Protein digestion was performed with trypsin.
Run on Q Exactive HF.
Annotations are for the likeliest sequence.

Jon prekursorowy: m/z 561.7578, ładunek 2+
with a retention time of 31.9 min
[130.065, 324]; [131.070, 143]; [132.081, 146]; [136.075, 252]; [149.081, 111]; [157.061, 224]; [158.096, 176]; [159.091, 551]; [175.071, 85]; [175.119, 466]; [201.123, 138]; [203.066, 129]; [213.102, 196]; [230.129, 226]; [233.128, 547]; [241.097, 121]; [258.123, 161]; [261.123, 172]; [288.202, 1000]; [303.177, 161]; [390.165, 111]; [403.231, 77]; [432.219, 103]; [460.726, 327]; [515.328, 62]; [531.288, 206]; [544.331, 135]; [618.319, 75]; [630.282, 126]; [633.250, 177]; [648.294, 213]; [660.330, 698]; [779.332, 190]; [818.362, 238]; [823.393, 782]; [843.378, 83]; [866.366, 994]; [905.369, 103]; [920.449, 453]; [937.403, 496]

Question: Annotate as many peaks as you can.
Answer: 136.075: imm. Y, 175.071: a2, 175.119: y1, 203.066: b2, 233.128: internal PY-CO, 261.123: internal PY, 288.202: y2, 390.165: internal PYE, 403.231: y3, 460.726: y7²⁺, 531.288: y4, 633.250: internal PYEQD, 660.330: y5, 823.393: y6, 920.449: y7

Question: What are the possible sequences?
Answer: SDPYEQDIR
Certainty: 0.99
Not ruled out: none close
Apparently also in the isolation window: WASMSEEQR, charge 2, m/z 562.25; its peaks: 258.123: b2, 303.177: y2, 432.219: y3, 648.294: y5, 779.332: y6, 866.366: y7, 937.403: y8